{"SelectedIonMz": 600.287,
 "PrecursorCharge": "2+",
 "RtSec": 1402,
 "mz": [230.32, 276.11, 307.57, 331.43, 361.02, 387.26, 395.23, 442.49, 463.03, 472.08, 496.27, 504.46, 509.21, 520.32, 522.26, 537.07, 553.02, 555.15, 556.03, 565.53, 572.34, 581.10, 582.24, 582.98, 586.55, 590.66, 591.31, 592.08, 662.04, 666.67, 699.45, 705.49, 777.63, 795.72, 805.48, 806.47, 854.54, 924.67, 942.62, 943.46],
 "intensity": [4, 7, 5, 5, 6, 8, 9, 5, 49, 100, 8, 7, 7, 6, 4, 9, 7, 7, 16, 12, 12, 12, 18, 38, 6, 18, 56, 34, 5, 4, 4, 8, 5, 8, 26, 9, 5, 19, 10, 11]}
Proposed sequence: AWHTLADEEK (0.99)
Modifications: none | Formula: C53H78N14O18 | Share of listed intensity explained: 46% | Bond coverage: 5 of 9 | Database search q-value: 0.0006 | Neutral mass: 1198.559 Da | Order taken from the database: A1-W2, L5-A6, D7-E8, E9-K10
Fragment matches:
- a2, 230.32
- y2, 276.11
- y3-H2O, 387.26
- b3, 395.23
- b8++ or y8-H2O++, 463.03
- y8++, 472.08
- b4, 496.27
- y4, 520.32
- y9-H2O++, 556.03
- y7, 805.48
- y7 isotope, 806.47
- b8, 924.67
- y8, 942.62

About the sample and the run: The sample is from Verticillium longisporum. The sample: strain: Vl43; material: culture supernatant (exoproteome); medium: simulated xylem medium; time: 4 days in test medium after 4 days pre-culture. Enzymatic digestion was performed using trypsin. MS2 spectra: CID, acquired on LTQ Orbitrap Velos. Low-resolution MS/MS; allow 0.5 m/z on fragment masses.